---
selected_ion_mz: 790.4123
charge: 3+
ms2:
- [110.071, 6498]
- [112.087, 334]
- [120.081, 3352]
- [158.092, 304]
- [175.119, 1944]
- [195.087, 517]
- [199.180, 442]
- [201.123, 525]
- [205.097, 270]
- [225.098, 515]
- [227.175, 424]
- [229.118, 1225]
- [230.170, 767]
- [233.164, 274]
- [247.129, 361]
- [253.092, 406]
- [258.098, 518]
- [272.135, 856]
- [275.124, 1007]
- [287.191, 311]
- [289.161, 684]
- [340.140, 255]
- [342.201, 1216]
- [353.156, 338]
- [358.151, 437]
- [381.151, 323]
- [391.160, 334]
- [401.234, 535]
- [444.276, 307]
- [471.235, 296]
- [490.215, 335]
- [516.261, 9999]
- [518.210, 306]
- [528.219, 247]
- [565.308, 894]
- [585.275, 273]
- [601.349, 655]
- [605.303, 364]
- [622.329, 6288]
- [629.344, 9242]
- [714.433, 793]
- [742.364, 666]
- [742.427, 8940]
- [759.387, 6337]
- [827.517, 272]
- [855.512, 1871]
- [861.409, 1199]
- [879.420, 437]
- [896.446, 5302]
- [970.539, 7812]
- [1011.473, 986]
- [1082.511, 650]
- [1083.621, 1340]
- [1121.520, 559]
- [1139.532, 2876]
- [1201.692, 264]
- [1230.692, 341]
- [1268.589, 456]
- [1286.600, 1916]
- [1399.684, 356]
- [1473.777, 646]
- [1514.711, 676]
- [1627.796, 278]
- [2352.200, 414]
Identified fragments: 175.119 y1, 289.161 y2, 565.308 y4, 622.329 y5, 759.387 y6, 896.446 y7, 1011.473 y8, 1082.511 y9, 1139.532 y10, 1286.600 y11, 1399.684 y12, 1514.711 y13, 1627.796 y14, 287.191 b1, 401.234 b2, 516.261 b3, 629.344 b4, 742.427 b5, 855.512 b6, 970.539 b7, 1083.621 b8, 1230.692 b9, 1473.777 b12, 158.092 y1-NH3, 272.135 y2-NH3, 605.303 y5-NH3, 742.364 y6-NH3, 879.420 y7-NH3, 1121.520 y10-H2O, 1268.589 y11-H2O, 601.349 a4, 714.433 a5, 827.517 a6, 195.087 internal HG, 199.180 internal IL-CO, 201.123 internal DI-CO, 205.097 internal FG, 225.098 internal DH-CO, 227.175 internal IL, 229.118 internal DI, 247.129 internal HH-CO, 253.092 internal DH, 275.124 internal HH, 342.201 internal DIL, 358.151 internal HGY, 381.151 internal GADH, 391.160 internal FGAD, 471.235 internal HGYI, 110.071 Imm-H, 112.087 Imm-R-NH3, 120.081 Imm-F, 230.170 tag ion
Leading candidate: [TMT6plex]-GNDILIDLFGADHHGYINR
Certainty: 99%
Chemical formula: C103[13C]4H162N29[15N]O31
Monoisotopic mass: 2368.2127 Da
Bonds covered: 17 of 18
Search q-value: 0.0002
Protein: Arginine--tRNA ligase (argS, Q932F6)
Species: Staphylococcus aureus
Observed mass: 2368.215 Da
Order not shown by the fragments: Y16-I17

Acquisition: The material is from Staphylococcus aureus. The sample: tmt mix: ticagrelor doses and temperatures (2D thermal proteome profiling). enzyme=trypsin. Recorded on Q Exactive.